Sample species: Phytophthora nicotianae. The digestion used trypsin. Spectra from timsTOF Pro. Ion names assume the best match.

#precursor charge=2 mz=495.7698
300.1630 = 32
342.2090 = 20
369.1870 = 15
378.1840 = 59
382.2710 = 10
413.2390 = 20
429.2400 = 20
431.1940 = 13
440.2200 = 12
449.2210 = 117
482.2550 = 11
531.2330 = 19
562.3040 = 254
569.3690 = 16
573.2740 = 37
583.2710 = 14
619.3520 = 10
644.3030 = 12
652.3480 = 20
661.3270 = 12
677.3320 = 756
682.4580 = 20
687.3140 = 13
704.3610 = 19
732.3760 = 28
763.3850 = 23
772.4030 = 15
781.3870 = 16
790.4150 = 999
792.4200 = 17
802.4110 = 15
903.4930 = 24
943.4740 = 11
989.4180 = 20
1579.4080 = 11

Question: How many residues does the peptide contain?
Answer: Number of residues: 9.

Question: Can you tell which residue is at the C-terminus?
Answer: Lysine, K.

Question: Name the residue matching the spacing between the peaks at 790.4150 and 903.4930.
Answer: The gap is 113.0780, which matches leucine or isoleucine (L/I), residue mass 113.0841.

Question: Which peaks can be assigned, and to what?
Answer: y3 +C[+57.0215]AK = 378.18, y4 +A = 449.22, y5 +L = 562.30, y6 +D = 677.33, y7 +L = 790.42, y8 +L = 903.49, b4 = 429.24, y7-H2O = 772.40, int. LDLA = 413.24

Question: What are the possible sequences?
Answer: SLLDLAC[+57.0215]AK (0.99)

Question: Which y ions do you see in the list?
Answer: y3, y4, y5, y6, y7 and y8.

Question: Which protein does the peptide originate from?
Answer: E3 ubiquitin ligase complex SCF subunit scon-3 (AM587_10009349, A0A0W8C2R7), residues 130 to 138 (other genes whose proteins hold it: 1).

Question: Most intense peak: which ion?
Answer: m/z 790.4150 = y7; the last 7 residues (LDLACAK), charge 1+.

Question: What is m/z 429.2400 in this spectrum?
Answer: The peak at m/z 429.2400 comes from b4, that is, the first 4 residues (SLLD), charge 1+.